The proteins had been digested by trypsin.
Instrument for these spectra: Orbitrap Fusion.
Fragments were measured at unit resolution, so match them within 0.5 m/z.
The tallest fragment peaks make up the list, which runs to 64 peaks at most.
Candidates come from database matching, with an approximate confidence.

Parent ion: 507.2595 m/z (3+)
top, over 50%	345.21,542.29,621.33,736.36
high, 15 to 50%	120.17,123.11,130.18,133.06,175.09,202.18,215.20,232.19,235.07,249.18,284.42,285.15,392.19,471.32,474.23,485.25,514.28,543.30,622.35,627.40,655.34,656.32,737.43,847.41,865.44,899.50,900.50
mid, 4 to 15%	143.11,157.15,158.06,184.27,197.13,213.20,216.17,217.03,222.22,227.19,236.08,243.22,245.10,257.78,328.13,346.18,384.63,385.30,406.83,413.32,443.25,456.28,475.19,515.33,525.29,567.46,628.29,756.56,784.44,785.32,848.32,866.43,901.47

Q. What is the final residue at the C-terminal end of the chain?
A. Arginine [R].

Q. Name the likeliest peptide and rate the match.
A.
1) RQWALEDFEIGR (confidence 99%)

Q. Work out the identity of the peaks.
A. imm. F 120.17 | b2++ 143.11 | y1-H2O 157.15 | y1 175.09 | y2 232.19 | b2 285.15 | b5++ or y3-NH3 328.13 | y3 345.21 | a3 443.25 | y4-H2O 456.28 | b3 471.32 | y4 474.23 | y4 13C 475.19 | b4 542.29 | b4 13C 543.30 | y5 621.33 | y5 13C 622.35 | a5 627.40 | b5 655.34 | b5 13C 656.32 | y6 736.36 | y6 13C 737.43 | b6 784.44 | b6 13C 785.32 | y7-H2O 847.41 | y7-H2O 13C 848.32 | y7 865.44 | y7 13C 866.43 | b7 899.50 | b7 13C 900.50

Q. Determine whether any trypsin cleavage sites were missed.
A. 1: after R1.